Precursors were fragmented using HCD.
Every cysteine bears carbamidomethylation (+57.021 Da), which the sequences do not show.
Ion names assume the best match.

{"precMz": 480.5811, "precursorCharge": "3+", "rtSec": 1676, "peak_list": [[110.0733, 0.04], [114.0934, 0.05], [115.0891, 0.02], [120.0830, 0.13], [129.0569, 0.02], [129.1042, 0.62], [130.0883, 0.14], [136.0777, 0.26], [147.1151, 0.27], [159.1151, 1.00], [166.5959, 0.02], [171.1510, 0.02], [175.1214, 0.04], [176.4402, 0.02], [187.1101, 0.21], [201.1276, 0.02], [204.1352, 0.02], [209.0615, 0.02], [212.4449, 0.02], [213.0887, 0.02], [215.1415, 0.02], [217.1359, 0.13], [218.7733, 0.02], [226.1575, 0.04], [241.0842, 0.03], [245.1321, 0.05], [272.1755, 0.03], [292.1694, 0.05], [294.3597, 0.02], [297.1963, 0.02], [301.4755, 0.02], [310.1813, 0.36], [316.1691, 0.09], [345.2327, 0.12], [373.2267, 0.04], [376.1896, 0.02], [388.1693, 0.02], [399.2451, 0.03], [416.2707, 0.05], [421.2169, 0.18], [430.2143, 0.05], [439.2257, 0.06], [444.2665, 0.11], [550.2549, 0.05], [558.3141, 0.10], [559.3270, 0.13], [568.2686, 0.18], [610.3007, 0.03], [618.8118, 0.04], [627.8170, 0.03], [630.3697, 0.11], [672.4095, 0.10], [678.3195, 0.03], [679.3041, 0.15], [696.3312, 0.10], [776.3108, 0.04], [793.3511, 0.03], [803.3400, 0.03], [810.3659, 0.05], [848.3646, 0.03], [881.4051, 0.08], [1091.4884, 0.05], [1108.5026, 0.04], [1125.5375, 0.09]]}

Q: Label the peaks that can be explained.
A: 147.1151 = y1 +K; 310.1813 = y2 +Y; 439.2257 = y3 +E; 568.2686 = y4 +E; 696.3312 = y5 +Q; 810.3659 = y6 +N; 881.4051 = y7 +A; 1125.5375 = y9 +PF; 187.1101 = b2 +SV; 559.3270 = b5 +KPF; 630.3697 = b6 +A; 129.1042 = y1-H2O; 130.0883 = y1-NH3; 292.1694 = y2-H2O; 421.2169 = y3-H2O; 550.2549 = y4-H2O; 678.3195 = y5-H2O; 679.3041 = y5-NH3; 793.3511 = y6-NH3; 1108.5026 = y9-NH3; 618.8118 = y10-NH3^2+; 297.1963 = b3-H2O; 159.1151 = a2; 217.1359 = internal PF-CO; 226.1575 = internal KP; 245.1321 = internal PF; 316.1691 = internal PFA; 373.2267 = internal KPF; 430.2143 = internal PFAN; 444.2665 = internal KPFA; 120.0830 = F immonium; 136.0777 = Y immonium

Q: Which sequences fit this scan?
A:
1. SVKPFANQEEYK (99%)